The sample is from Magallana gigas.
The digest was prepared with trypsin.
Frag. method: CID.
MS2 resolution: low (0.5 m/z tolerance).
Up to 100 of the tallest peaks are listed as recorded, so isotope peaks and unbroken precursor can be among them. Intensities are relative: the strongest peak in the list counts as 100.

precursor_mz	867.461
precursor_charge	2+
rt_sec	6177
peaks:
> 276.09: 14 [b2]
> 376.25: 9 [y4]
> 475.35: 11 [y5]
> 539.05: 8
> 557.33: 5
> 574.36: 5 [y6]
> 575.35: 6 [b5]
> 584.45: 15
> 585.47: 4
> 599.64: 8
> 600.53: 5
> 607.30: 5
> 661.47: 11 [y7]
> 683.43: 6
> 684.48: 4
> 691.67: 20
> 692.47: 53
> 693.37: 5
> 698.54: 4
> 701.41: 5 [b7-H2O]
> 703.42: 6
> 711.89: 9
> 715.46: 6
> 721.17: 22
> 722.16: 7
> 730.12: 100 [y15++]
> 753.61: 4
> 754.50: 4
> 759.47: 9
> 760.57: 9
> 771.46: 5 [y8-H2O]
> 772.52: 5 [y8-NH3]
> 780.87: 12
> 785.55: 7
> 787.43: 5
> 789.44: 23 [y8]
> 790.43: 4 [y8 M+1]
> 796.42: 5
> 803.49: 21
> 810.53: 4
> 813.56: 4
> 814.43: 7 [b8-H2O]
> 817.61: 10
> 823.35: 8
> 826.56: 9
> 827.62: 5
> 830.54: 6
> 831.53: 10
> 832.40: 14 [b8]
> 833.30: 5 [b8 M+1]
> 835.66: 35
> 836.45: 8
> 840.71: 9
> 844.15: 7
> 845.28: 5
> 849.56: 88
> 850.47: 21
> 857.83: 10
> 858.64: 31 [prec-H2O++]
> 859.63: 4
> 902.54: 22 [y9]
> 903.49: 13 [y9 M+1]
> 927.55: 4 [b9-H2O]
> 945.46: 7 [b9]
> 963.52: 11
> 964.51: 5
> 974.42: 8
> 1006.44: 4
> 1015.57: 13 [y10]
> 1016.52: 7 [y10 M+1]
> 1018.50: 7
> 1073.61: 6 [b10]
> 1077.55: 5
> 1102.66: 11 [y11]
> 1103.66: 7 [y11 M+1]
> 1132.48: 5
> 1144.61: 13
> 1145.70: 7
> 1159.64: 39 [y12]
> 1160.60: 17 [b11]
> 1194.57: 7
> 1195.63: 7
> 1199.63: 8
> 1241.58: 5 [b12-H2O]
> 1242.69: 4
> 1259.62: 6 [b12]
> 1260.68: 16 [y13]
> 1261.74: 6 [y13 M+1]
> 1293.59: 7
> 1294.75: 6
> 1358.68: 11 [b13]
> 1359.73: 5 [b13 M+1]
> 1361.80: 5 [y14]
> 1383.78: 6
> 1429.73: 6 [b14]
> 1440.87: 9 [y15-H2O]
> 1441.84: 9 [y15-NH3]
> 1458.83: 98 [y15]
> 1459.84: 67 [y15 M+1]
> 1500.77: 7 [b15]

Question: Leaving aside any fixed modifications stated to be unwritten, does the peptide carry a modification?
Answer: Yes. To report: oxidation on M1.

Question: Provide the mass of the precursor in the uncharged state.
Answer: By the relation M = (m/z − 1.00728) × 2, M is 1732.907 Da.

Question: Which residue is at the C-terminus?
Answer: Lysine, i.e. K.

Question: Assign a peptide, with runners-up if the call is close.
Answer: M[Oxidation]QPTTGSLIQSVVAASK
Probability correct: 99%
Competing matches: none

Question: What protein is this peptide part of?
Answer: Phosphoglycolate phosphatase (CGI_10000993, K1PLM9), residues 242 to 258; it is shared, with other genes numbering 1.

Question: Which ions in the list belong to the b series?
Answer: b2, b5, b8, b9, b10, b11, b12, b13, b14 and b15.

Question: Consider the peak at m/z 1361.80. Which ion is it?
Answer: The ion observed at m/z 1361.80 is y14. It represents the last 14 residues (TTGSLIQSVVAASK), charge 1+.

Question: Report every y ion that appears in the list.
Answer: y4, y5, y6, y7, y8, y9, y10, y11, y12, y13, y14 and y15.